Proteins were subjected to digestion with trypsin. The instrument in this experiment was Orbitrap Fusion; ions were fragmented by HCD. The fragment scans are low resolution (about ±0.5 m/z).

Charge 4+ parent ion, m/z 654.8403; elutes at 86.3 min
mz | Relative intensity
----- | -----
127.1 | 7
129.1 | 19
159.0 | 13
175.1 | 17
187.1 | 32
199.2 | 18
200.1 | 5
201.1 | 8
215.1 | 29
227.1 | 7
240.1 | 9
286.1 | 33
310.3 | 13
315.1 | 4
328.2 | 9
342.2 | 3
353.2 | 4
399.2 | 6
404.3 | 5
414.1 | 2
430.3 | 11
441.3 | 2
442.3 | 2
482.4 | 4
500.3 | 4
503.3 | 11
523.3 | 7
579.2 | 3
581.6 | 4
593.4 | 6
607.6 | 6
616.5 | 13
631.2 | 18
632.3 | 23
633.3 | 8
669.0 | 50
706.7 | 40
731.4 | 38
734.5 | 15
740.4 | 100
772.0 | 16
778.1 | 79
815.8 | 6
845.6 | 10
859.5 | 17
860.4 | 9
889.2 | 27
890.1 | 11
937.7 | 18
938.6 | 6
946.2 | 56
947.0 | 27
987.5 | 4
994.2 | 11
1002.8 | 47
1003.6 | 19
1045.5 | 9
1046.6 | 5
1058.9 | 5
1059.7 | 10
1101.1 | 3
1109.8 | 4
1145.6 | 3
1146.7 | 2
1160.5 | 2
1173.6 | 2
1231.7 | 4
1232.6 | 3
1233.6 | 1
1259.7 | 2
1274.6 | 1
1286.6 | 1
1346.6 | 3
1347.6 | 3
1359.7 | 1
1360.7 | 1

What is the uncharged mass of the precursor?
Result 2615.332 Da; calc: (m/z − 1.00728) × 4.

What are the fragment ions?
175.1: y1 +R
404.3: y3 +ND
503.3: y4 +V
632.3: y5 +E
731.4: y6 +V
859.5: y7 +K
430.3: y7^2
1045.5: y8 +W
523.3: y8^2
1231.7: y9 +W
616.5: y9^2
1346.6: y10 +D
845.6: y13^2 +TNK
889.2: y14^2 +S
946.2: y15^2 +N
631.2: y15^3
1002.8: y16^2 +L
669.0: y16^3
706.7: y17^3 +L
1109.8: y18^2 +T
740.4: y18^3
286.1: b3 +GDI
399.2: b4 +L
500.3: b5 +T
482.4: b5-H2O
778.1: y19^3 or b14-NH3^2
159.0: imm W
633.3: y5 13C
860.4: y7 13C
1046.6: y8 13C
1232.6: y9 13C

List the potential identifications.
GDILTLLNSTNKDWWKVEVNDR (confidence 0.99)

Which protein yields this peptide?
Spectrin alpha chain, non-erythrocytic 1 (Sptan1, P16546), residues 991 to 1012.

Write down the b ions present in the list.
b3, b4 and b5.